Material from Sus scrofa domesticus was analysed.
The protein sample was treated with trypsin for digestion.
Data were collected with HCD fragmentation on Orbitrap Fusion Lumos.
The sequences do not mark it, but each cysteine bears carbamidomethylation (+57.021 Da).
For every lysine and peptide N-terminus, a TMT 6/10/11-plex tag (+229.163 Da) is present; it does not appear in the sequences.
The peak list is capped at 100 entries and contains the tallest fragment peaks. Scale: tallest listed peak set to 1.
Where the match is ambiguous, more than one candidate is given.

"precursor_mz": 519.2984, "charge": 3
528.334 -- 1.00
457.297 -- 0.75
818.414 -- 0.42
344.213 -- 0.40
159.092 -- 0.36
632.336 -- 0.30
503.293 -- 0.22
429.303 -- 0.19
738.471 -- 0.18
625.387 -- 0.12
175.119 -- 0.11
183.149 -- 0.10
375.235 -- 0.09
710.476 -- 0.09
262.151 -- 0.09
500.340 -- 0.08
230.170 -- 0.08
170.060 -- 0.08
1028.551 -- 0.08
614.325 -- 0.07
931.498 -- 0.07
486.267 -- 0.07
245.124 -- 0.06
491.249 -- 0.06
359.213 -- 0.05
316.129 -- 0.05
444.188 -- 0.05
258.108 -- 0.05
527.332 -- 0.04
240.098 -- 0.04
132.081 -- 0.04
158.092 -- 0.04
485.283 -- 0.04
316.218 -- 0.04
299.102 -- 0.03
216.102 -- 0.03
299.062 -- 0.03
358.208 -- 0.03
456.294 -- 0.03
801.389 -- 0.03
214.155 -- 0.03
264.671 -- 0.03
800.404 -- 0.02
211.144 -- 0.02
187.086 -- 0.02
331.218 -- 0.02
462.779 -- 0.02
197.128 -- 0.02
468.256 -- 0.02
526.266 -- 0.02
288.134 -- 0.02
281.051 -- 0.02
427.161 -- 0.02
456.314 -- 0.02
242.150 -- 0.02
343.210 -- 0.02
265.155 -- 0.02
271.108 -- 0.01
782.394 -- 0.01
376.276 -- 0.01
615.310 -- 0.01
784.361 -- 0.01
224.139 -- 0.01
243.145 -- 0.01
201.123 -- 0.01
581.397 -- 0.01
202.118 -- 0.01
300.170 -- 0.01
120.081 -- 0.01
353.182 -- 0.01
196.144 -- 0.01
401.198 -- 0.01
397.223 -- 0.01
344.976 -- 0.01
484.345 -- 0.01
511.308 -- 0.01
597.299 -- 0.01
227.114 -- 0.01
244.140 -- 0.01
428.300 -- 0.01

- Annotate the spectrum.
  y_1 +R at 175.119; y_2 +S at 262.151; y_3 +L at 375.235; y_4 +Q at 503.293; y_5 +E at 632.336; y_6 +W at 818.414; y_7 +I at 931.498; y_8 +P at 1028.551; b_1 +N at 344.213; b_2 +L at 457.297; b_3 +A at 528.334; b_4 +P at 625.387; b_5 +I at 738.471; y_1-NH3 at 158.092; y_2-H2O at 244.140; y_2-NH3 at 245.124; y_3-NH3 at 358.208; y_4-H2O at 485.283; y_4-NH3 at 486.267; y_4-H2O++ at 243.145; y_5-H2O at 614.325; y_5-NH3 at 615.310; y_6-H2O at 800.404; y_6-NH3 at 801.389; y_6-NH3++ at 401.198; b_3-NH3 at 511.308; a_1 at 316.218; a_2 at 429.303; a_3 at 500.340; a_5 at 710.476; int(PI-CO) at 183.149; int(LS) at 201.123; int(PI) at 211.144; int(QL-CO) at 214.155; int(EQ-H2O) at 240.098; int(QL) at 242.150; int(EQ) at 258.108; int(WE-CO) at 288.134; int(IW) at 300.170; int(WE) at 316.129; int(PIW) at 397.223; int(WEQ) at 444.188; int(PIWE) at 526.266; W immonium at 159.092; tag ion at 230.170

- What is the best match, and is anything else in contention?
  NLAPIWEQLSR [very strong, 99%]

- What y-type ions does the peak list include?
  y1, y2, y3, y4, y5, y6, y7 and y8.

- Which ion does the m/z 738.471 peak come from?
  Peak m/z 738.471 -> b_5: the first 5 residues (NLAPI), charge 1+.